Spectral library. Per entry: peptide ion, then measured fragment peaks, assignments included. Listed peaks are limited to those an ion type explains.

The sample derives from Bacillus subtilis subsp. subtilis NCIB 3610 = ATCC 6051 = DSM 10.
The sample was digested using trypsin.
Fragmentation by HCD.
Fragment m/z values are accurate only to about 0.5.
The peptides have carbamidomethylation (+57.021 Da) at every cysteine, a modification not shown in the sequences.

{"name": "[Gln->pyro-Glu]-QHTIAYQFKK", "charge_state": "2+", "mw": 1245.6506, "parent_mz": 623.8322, "peaks": [[221.07,56,"a2"],[249.11,100,"b2"],[275.19,19,"y2"],[332.19,30,"b3-H2O"],[350.06,84,"b3"],[422.18,14,"y3"],[435.20,16,"a4"],[445.15,36,"b4-H2O"],[463.10,25,"b4"],[516.12,14,"b5-H2O"],[534.23,31,"b5"],[535.14,12,"b5 iso1"],[614.91,40,"p-H2O 2+"],[713.36,18,"y5"],[784.38,54,"y6"],[785.42,11,"y6 iso1"],[998.42,22,"y8"]]}
Reliability: 99%

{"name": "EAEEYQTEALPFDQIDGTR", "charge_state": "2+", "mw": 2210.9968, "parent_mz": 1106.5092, "peaks": [[201.07,8,"b2"],[259.06,18,"y2-NH3"],[302.18,5,"a3"],[312.18,17,"b3-H2O"],[330.14,14,"b3"],[333.25,50,"y3"],[430.18,5,"y4-H2O"],[441.16,13,"b4-H2O"],[448.14,11,"y4"],[449.16,4,"y4 iso1"],[459.23,11,"b4"],[543.17,5,"y5-H2O"],[561.23,5,"y5"],[594.23,4,"a5"],[604.08,7,"b5-H2O"],[605.09,3,"b5-H2O iso1"],[622.13,9,"b5"],[671.23,4,"y6-H2O"],[689.15,22,"y6"],[690.19,11,"y6 iso1"],[750.14,5,"b6"],[804.35,7,"y7"],[805.40,4,"y7 iso1"],[833.27,6,"b7-H2O"],[951.41,4,"y8"],[1031.45,5,"y9-NH3"],[1033.36,5,"b9-H2O"],[1048.41,100,"y9"],[1051.32,6,"b9"],[1161.53,20,"y10"]]}
Reliability: 99%